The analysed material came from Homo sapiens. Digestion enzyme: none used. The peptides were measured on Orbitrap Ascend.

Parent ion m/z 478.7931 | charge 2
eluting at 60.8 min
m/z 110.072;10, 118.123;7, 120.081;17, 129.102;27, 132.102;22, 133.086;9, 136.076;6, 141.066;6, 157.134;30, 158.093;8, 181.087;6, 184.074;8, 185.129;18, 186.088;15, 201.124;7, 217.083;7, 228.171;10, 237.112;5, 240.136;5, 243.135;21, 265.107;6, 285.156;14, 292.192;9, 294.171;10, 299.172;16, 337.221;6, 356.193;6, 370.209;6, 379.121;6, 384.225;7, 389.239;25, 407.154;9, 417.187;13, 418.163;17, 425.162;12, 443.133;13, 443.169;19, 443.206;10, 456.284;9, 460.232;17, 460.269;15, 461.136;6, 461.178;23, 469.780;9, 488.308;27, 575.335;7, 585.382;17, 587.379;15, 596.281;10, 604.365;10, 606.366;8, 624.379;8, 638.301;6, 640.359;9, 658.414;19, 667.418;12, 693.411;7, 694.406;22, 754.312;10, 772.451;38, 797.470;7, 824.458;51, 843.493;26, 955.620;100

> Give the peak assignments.
132.102 [y1 +L]; 389.239 [y3 +KE]; 488.308 [y4 +V]; 587.379 [y5 +V]; 658.414 [y6 +A]; 772.451 [y7 +N]; 843.493 [y8 +A]; 185.129 [b2 +IA]; 299.172 [b3 +N]; 370.209 [b4 +A]; 243.135 [y2-H2O]; 157.134 [a2]; 285.156 [internal NAV]; 356.193 [internal ANAV]; 384.225 [internal NAVV]; 456.284 [internal VVKE]

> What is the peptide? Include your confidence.
IANAVVKEL [0.99]